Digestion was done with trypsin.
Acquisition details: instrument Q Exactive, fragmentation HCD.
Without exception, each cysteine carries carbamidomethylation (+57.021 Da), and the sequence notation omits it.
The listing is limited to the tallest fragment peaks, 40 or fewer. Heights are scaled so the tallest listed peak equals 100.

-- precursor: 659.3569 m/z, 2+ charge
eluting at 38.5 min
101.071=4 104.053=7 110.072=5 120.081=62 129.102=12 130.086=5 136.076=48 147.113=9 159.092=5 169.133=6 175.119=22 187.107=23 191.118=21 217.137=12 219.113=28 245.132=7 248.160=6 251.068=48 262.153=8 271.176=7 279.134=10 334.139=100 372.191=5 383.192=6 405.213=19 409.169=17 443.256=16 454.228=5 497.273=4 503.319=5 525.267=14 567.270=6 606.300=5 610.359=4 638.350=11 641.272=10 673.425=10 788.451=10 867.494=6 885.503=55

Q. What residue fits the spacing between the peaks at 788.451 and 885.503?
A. Gap of 97.052 observed, consistent with residue mass 97.053 for proline (P).

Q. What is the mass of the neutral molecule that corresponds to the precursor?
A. (m/z − 1.00728) × 2 = 1316.699 Da.

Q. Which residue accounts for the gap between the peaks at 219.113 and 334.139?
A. Spacing 115.026 -> aspartate (D), residue mass 115.027.

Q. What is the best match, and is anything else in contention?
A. FADVPN(+0.98)GLAAITK, 99%

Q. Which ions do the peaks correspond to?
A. 120.081 F immonium | 129.102 y1-H2O | 130.086 y1-NH3 | 147.113 y1 | 191.118 a2 | 219.113 b2 | 248.160 y2 | 334.139 b3 | 383.192 int. ADVP | 443.256 y9 2+ | 454.228 int. PN(+0.98)GLA | 503.319 y5 | 525.267 int. PN(+0.98)GLAA | 673.425 y7 | 788.451 y8 | 867.494 y9-H2O | 885.503 y9